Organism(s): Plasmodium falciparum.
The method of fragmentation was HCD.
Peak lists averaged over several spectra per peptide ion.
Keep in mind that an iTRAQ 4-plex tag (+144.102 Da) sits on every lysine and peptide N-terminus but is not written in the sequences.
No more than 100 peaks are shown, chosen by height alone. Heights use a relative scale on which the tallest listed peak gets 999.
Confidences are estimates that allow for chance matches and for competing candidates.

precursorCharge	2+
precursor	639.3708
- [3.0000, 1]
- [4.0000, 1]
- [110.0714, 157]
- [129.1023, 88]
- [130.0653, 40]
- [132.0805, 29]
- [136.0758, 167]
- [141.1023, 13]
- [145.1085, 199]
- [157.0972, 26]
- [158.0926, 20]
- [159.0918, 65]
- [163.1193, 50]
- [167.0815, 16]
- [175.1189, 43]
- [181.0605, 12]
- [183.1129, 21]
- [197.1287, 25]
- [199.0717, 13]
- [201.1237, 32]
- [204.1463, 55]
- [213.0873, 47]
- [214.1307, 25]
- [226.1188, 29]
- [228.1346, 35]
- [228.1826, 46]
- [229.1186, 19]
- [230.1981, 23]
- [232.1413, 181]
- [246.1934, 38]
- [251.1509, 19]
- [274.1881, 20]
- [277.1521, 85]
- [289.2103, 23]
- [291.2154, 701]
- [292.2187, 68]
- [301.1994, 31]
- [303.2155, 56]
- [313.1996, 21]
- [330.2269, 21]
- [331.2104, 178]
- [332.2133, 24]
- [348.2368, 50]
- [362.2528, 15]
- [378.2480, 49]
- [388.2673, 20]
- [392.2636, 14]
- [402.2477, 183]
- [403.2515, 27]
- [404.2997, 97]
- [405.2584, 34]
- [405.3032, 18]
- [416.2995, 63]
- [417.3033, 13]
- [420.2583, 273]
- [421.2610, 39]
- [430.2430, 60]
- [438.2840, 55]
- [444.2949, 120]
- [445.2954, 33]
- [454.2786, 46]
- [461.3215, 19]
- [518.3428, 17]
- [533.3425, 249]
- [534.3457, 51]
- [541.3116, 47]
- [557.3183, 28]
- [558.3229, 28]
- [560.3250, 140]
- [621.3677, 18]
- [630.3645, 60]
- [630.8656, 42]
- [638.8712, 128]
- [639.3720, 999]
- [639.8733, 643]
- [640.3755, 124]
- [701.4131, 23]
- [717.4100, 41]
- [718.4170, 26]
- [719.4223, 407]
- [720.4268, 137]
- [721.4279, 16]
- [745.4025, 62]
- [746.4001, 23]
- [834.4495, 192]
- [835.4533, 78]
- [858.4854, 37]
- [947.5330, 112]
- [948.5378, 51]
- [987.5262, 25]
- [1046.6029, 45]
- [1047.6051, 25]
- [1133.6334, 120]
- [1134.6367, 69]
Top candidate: SVLDWLEK, probability 99%
PTMs: only the fixed ones
Calculated monoisotopic mass: 1276.7271 Da
Matched intensity: 73%
Assigned peaks:
145.1085 tag ion
159.0918 Imm-W
201.1237 int. LD-28
204.1463 a1
229.1186 int. LD
232.1413 b1
274.1881 y1-17
291.2154 y1
292.2187 y1 M+1
303.2155 a2
313.1996 b2-18
331.2104 b2
332.2133 b2 M+1
402.2477 y2-18
403.2515 y2-18 M+1
416.2995 a3
417.3033 a3 M+1
420.2583 y2
421.2610 y2 M+1
444.2949 b3
445.2954 b3 M+1
533.3425 y3
534.3457 y3 M+1
541.3116 b4-18
630.3645 p-18^2
630.8656 p-18^2 M+1
639.3720 p^2
639.8733 p^2 M+1
640.3755 p^2 M+2
701.4131 y4-18
717.4100 a5
718.4170 a5 M+1
719.4223 y4
720.4268 y4 M+1
721.4279 y4 M+2
745.4025 b5
746.4001 b5 M+1
834.4495 y5
835.4533 y5 M+1
858.4854 b6
947.5330 y6
948.5378 y6 M+1
987.5262 b7
1046.6029 y7
1047.6051 y7 M+1